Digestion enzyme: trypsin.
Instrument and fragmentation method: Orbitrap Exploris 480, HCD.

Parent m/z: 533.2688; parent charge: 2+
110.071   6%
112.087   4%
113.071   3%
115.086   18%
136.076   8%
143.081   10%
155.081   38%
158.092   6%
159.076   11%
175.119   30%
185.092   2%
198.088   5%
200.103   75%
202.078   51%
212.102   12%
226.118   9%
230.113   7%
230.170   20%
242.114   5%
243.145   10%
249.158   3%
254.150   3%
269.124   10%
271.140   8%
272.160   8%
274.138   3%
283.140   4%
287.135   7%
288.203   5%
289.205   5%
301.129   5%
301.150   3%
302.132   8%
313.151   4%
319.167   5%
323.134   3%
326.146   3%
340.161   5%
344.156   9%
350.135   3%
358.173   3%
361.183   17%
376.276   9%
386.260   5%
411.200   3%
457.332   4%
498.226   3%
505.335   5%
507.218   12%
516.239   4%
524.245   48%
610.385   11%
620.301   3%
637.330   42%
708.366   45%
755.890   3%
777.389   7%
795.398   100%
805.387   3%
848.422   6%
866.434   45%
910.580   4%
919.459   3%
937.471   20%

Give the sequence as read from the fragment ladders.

For precursor m/z 533.2688 and charge 2+: neutral mass 1064.523 Da.

y-ion series, C-terminus onward, starting at 19.018 (water plus a proton):
y1 175.119: +156.101 = R
y 361.183: +186.064 = tentatively W, or A + D, or E + G, order unknown
y 524.245: +163.062 = Y
y 637.330: +113.085 = L/I
y 708.366: +71.036 = A
y 795.398: +87.032 = S
y 866.434: +71.036 = A
y 937.471: +71.037 = A
Delta mass, final y ion to intact peptide (MH+): 128.06 = tentatively Q, or A + G, order unknown

b series, N-terminal end first, starting from the mass of a proton (1.007):
b 200.103: +199.096 = tentatively A + Q, order unknown
b 271.140: +71.037 = A
b 358.173: +87.033 = S

Reading, N- to C-terminus: <128.06>AASALY<186.064>R (unresolved stretches are given as masses). I and L are not distinguished.

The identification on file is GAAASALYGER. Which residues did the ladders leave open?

- GA: calculated 128.059, observed 128.06
- GE: calculated 186.064, observed 186.064
The peptide's calculated mass is 1064.525 Da.

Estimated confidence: 99%
Identified fragments:
175.119  y1
361.183  y3
524.245  y4
637.330  y5
319.167  y5^2
708.366  y6
795.398  y7
866.434  y8
937.471  y9
200.103  b3
271.140  b4
358.173  b5
158.092  y1-17
287.135  y2-17
344.156  y3-17
507.218  y4-17
620.301  y5-17
777.389  y7-18
848.422  y8-18
919.459  y9-18
340.161  b5-18
411.200  b6-18
243.145  a4
115.086  int(AA-28)
143.081  int(AA)
159.076  int(AS)
212.102  int(AAS-18)
230.113  int(AAS)
254.150  int(SAL-18)
272.160  int(SAL)
301.150  int(AAAS)
350.135  int(YGE)
112.087  imm R-17
136.076  imm Y